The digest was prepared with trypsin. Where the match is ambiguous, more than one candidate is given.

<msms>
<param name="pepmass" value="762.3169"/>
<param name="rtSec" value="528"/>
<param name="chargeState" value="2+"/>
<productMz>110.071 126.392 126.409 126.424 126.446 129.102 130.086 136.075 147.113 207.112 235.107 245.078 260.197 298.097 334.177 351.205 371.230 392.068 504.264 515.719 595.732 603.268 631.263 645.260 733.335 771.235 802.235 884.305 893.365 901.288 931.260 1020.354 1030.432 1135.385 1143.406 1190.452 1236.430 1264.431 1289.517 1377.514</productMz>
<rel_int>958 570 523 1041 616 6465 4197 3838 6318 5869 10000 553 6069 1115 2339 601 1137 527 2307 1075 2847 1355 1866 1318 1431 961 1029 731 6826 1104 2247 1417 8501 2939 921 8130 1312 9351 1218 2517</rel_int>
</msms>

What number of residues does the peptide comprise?
Length: 12 residues.

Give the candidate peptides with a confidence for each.
AYVC[Carbamidomethyl]HC[Carbamidomethyl]NDDEIK (99%)

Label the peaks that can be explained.
imm. H = 110.07 | y1-H2O = 129.10 | y1-NH3 = 130.09 | imm. Y = 136.08 | y1 = 147.11 | a2 = 207.11 | b2 = 235.11 | int(DE) = 245.08 | y2 = 260.20 | int(C[Carbamidomethyl]H) = 298.10 | b3 = 334.18 | y3-H2O = 371.23 | y4 = 504.26 | y8++ = 515.72 | y9++ = 595.73 | a5 = 603.27 | b5 = 631.26 | y10++ = 645.26 | y6 = 733.34 | y7 = 893.37 | b8 = 1020.35 | y8 = 1030.43 | b9 = 1135.39 | y9 = 1190.45 | a10 = 1236.43 | b10 = 1264.43 | y10 = 1289.52 | b11 = 1377.51

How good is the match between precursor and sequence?
The calculated m/z equals 762.3163; accordingly, the error equals +0.8 ppm.